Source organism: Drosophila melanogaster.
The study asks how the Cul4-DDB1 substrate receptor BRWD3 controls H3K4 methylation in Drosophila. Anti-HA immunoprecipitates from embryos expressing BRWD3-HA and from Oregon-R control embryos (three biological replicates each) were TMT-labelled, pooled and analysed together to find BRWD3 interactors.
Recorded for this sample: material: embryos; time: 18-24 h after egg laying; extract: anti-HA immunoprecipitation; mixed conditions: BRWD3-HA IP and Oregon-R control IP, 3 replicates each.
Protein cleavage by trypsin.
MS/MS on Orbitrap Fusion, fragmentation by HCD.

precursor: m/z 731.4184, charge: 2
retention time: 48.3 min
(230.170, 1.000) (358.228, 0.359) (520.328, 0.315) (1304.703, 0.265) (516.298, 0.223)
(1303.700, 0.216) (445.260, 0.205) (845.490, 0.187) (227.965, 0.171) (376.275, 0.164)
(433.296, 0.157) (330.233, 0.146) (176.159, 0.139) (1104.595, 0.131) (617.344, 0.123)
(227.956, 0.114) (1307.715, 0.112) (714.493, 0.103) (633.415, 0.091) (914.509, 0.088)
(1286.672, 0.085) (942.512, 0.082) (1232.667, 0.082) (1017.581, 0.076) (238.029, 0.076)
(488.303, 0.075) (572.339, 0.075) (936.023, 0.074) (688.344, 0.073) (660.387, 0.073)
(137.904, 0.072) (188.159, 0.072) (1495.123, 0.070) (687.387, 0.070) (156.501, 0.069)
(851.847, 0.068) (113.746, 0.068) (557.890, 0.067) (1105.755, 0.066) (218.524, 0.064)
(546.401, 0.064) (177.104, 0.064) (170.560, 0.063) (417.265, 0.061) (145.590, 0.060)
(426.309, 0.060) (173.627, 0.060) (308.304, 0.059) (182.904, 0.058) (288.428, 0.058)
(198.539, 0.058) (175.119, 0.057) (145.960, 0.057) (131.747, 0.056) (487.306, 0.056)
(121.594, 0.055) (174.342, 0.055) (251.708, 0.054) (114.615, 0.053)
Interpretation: [+229.1629]-QSATDPLSGK[+229.1629]
Reliability: 95%
Lower-ranked matches: none
Chemical formula: C57[13C]8H110N14[15N]2O21
Precursor mass error: -1.2 ppm
Bonds covered: 8 of 9
From protein: DNA replication licensing factor MCM4 (dpa, Q26454)
Protein positions: 773-782
What each peak is: [(376.275, "y1"), (433.296, "y2"), (520.328, "y3"), (633.415, "y4"), (845.490, "y6"), (1017.581, "y8"), (358.228, "b1"), (445.260, "b2"), (516.298, "b3"), (617.344, "b4"), (942.512, "b7"), (330.233, "a1"), (417.265, "a2"), (488.303, "a3"), (914.509, "a7"), (230.170, "cleaved tag")]